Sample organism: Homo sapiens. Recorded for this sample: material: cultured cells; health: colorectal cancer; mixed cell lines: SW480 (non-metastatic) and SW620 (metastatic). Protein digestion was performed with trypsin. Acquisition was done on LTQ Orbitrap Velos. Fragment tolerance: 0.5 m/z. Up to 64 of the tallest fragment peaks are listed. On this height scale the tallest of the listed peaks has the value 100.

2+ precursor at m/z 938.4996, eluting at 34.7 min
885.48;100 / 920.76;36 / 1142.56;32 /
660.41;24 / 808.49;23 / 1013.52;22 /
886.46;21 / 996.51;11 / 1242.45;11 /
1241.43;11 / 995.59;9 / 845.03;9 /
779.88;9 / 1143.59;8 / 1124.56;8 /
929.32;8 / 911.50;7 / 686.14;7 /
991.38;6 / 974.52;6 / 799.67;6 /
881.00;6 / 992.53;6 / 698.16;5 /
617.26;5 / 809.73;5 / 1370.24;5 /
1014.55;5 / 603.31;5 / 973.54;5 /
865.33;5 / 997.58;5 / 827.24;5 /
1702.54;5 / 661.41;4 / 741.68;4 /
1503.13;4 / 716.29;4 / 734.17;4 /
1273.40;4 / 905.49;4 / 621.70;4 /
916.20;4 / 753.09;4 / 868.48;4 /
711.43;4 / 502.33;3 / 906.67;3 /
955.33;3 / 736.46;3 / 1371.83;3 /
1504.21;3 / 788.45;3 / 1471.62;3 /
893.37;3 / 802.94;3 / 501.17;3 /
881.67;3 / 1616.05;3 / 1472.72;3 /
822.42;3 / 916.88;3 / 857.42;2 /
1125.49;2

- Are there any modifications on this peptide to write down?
  No reportable modification.

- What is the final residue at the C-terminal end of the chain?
  R, arginine.

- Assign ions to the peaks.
  y8 = 885.48, y10 = 1142.56, y6 = 660.41, y15++ = 808.49, y9 = 1013.52, y8 isotope = 886.46, y9-NH3 = 996.51, y9-H2O = 995.59, y14++ = 779.88, y10 isotope = 1143.59, y10-H2O = 1124.56, b9 = 991.38, b6-H2O = 617.26, y9 isotope = 1014.55, y5 = 603.31, b9-H2O = 973.54, y9-NH3 isotope = 997.58, y6 isotope = 661.41, b7-H2O = 716.29, y8-NH3 = 868.48, y4 = 502.33, y13++ = 736.46, y7 = 788.45

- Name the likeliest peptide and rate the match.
    FLGSTEVEQPKGTEVVR	99%

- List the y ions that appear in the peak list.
  y4, y5, y6, y7, y8, y9, y10, y13, y14 and y15.